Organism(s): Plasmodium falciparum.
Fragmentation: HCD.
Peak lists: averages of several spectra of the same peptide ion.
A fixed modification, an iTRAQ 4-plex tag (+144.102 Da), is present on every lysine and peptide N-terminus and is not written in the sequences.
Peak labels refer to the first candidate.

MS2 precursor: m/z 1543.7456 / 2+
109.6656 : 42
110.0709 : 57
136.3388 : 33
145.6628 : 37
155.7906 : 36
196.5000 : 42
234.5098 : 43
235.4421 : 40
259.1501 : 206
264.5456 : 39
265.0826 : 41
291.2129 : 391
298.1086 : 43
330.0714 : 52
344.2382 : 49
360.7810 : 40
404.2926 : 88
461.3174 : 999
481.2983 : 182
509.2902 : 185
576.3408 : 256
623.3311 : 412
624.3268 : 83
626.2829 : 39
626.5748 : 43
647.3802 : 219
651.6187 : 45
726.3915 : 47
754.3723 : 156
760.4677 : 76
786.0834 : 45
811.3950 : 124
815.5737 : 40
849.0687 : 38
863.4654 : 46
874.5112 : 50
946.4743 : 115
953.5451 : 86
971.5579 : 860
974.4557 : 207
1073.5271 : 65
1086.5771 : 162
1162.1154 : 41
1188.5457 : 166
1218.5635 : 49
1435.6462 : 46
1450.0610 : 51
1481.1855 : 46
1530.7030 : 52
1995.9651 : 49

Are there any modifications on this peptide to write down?
No.

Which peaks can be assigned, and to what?
* 291.2129 = y1 +K
* 404.2926 = y2 +L
* 461.3174 = y3 +G
* 576.3408 = y4 +D
* 647.3802 = y5 +A
* 760.4677 = y6 +L
* 874.5112 = y7 +N
* 971.5579 = y8 +P
* 1086.5771 = y9 +D
* 259.1501 = b1 +N
* 509.2902 = b3 +IH
* 623.3311 = b4 +N
* 754.3723 = b5 +M
* 811.3950 = b6 +G
* 974.4557 = b7 +Y
* 1073.5271 = b8 +V
* 1188.5457 = b9 +D
* 953.5451 = y8-18
* 1995.9651 = y17-18
* 344.2382 = a2
* 481.2983 = a3
* 946.4743 = a7
* 110.0709 = imm. H
* 624.3268 = b4 isotope

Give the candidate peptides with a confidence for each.
1. NIHNMGYVDNNNINQDDPNLADGLK: firm, 99%

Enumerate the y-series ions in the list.
y1, y2, y3, y4, y5, y6, y7, y8 and y9.

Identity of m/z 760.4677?
That's y6 at m/z 760.4677, in other words the last 6 residues (LADGLK), charge 1+.